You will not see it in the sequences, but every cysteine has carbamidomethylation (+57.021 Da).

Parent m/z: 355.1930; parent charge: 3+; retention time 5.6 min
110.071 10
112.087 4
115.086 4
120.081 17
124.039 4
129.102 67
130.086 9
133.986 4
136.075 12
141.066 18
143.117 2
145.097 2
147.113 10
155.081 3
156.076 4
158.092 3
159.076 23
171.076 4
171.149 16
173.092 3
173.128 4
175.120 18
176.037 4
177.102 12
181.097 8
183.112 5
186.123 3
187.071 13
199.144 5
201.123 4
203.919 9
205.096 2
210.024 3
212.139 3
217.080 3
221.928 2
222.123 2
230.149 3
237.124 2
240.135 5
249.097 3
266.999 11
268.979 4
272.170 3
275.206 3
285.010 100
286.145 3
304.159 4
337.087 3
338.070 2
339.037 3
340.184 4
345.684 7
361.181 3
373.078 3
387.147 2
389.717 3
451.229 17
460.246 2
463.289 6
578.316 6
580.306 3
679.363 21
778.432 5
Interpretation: GEVVTDSTKK (confident)
Elemental formula: C44H78N12O18 | Monoisotopic mass: 1062.5557 Da | Precursor mass error: +1.4 ppm | Explained intensity: 31% | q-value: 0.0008 | Neutral mass: 1062.557 Da | Specificity: one end was not made by the enzyme
Fragment matches:
110.071 10 ?
112.087 4 ?
115.086 4 ?
120.081 17 ?
124.039 4 ?
129.102 67 y1-H2O
130.086 9 y1-NH3
133.986 4 ?
136.075 12 ?
141.066 18 ?
143.117 2 ?
145.097 2 ?
147.113 10 y1
155.081 3 ?
156.076 4 ?
158.092 3 ?
159.076 23 a2
171.076 4 ?
171.149 16 ?
173.092 3 ?
173.128 4 ?
175.120 18 ?
176.037 4 ?
177.102 12 ?
181.097 8 ?
183.112 5 ?
186.123 3 ?
187.071 13 b2
199.144 5 ?
201.123 4 ?
203.919 9 ?
205.096 2 ?
210.024 3 ?
212.139 3 ?
217.080 3 ?
221.928 2 ?
222.123 2 ?
230.149 3 ?
237.124 2 ?
240.135 5 ?
249.097 3 ?
266.999 11 ?
268.979 4 ?
272.170 3 ?
275.206 3 y2
285.010 100 ?
286.145 3 b3
304.159 4 ?
337.087 3 ?
338.070 2 ?
339.037 3 ?
340.184 4 y6²⁺
345.684 7 ?
361.181 3 ?
373.078 3 ?
387.147 2 ?
389.717 3 y7²⁺
451.229 17 ?
460.246 2 ?
463.289 6 y4
578.316 6 y5
580.306 3 ?
679.363 21 y6
778.432 5 y7

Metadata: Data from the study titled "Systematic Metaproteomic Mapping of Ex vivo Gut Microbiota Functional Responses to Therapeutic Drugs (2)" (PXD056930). Ex vivo fecal microbiota cultured with drugs; proteins trypsin-digested; label-free nanoLC-MS/MS on C18 tip column, 1 h gradient, Orbitrap Exploris 480, DDA top-15 HCD. Sample conditions: organism: human gut metagenome; material: feces (ex vivo cultured gut microbiota). The protease here was trypsin. MS2 spectra: HCD, acquired on Orbitrap Exploris 480.